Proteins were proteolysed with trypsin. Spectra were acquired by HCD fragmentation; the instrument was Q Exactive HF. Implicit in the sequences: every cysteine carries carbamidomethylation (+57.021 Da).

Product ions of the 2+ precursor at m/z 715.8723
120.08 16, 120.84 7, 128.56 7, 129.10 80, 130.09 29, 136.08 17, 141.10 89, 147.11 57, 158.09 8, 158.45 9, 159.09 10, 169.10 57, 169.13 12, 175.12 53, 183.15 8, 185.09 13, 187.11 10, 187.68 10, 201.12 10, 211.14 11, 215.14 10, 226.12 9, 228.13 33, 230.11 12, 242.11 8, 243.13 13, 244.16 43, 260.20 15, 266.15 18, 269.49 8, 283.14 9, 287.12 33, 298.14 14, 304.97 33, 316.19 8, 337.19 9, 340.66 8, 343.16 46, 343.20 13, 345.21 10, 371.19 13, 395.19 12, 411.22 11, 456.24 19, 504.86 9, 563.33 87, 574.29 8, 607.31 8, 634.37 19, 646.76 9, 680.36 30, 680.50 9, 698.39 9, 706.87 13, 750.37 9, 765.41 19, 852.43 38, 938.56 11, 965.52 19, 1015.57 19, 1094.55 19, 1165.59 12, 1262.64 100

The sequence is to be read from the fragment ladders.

Precursor m/z 715.8723, charge 2+, neutral mass 1429.730 Da.

The y ions, taken from the C-terminus, build up from water plus a proton (19.018):
y1 175.12: +156.10 = R
y(n) 563.33: +388.21 = an open gap
y(n) 634.37: +71.04 = A
y(n) 765.41: +131.04 = M
y(n) 852.43: +87.02 = S
y(n) 965.52: +113.09 = L/I
y(n) 1094.55: +129.03 = E
y(n) 1165.59: +71.04 = A
y(n) 1262.64: +97.05 = P
Mass difference, last y ion to MH+: 168.10 = a mass that would fit A + P

In the b series, reading runs from the N-terminus and begins at a proton (1.007):
b2 169.10: +168.09 = a mass that would fit A + P
b3 266.15: +97.05 = P
b4 337.19: +71.04 = A

Partial sequence: <168.09>PAELSMA<388.21>R. Any L could be I.

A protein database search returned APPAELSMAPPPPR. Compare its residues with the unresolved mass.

168.09 Da is AP, whose residues add up to 168.090.
388.21 Da is PPPP, whose residues add up to 388.211.
Whole peptide: calculated 1429.739 Da, measured 1429.730.

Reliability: almost certain
Matched peaks:
1262.64 y12
141.10 a2
563.33 y5
169.10 b2
175.12 y1
852.43 y8
680.36 y13++
965.52 y9
1094.55 y10
634.37 y6
765.41 y7
266.15 b3
298.14 internal-PAE
243.13 internal-EL
706.87 parent-H2O++
1165.59 y11
395.19 internal-PPAE
411.22 internal-PAEL
201.12 internal-LS
215.14 internal-EL-CO
337.19 b4
574.29 y11-H2O++
158.09 y1-NH3